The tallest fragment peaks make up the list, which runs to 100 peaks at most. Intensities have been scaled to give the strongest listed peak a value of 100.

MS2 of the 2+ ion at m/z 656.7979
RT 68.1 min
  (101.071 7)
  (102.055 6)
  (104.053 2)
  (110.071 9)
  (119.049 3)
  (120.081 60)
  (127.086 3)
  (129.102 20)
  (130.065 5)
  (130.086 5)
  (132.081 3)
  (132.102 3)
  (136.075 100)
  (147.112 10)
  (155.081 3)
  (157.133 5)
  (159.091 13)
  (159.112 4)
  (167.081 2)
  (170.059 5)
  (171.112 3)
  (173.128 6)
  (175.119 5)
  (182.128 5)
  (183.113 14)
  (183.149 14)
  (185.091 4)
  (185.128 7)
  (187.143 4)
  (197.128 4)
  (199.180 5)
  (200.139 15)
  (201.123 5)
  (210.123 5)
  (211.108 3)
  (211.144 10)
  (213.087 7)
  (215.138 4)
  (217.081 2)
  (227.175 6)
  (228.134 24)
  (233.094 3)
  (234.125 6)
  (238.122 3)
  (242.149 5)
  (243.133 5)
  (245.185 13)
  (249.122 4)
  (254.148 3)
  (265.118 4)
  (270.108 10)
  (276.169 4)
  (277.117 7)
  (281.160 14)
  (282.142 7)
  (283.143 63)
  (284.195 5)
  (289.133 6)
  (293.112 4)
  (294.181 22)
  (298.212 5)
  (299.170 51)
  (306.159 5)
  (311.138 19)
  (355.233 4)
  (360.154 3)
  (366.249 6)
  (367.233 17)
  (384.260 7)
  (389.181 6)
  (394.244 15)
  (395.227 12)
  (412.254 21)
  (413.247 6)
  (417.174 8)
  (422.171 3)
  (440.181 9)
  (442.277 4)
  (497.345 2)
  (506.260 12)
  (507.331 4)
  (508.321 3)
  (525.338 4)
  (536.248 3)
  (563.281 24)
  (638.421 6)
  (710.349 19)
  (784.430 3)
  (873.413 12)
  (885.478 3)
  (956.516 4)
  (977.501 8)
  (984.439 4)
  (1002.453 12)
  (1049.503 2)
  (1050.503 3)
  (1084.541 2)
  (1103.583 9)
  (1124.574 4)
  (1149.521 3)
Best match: YFEYFGPDFK
Match probability: 0.99
Chemical formula: C67H81N11O17
Monoisotopic mass: 1311.5812 Da
Error: +0.0 ppm
Bonds covered: 8 of 9
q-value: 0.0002
Cleavage: one end was not made by the enzyme
Order not shown by the fragments: P7-D8
Peaks accounted for: 147.112 is y1, 294.181 is y2, 506.260 is y4, 563.281 is y5, 282.142 is y5++, 710.349 is y6, 873.413 is y7, 1002.453 is y8, 1149.521 is y9, 311.138 is b2, 440.181 is b3, 129.102 is y1-H2O, 130.086 is y1-NH3, 276.169 is y2-H2O, 984.439 is y8-H2O, 422.171 is b3-H2O, 283.143 is a2, 127.086 is int. GP-CO, 155.081 is int. GP, 185.091 is int. PD-CO, 213.087 is int. PD, 249.122 is int. FE-CO, 265.118 is int. EY-CO, 270.108 is int. GPD, 277.117 is int. FE, 293.112 is int. EY, 360.154 is int. PDF, 417.174 is int. FGPD, 102.055 is immonium E, 120.081 is immonium F, 136.075 is immonium Y

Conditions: Origin (species): Drosophila melanogaster. Cleavage enzyme: trypsin. Instrument: Q Exactive (fragmentation by HCD).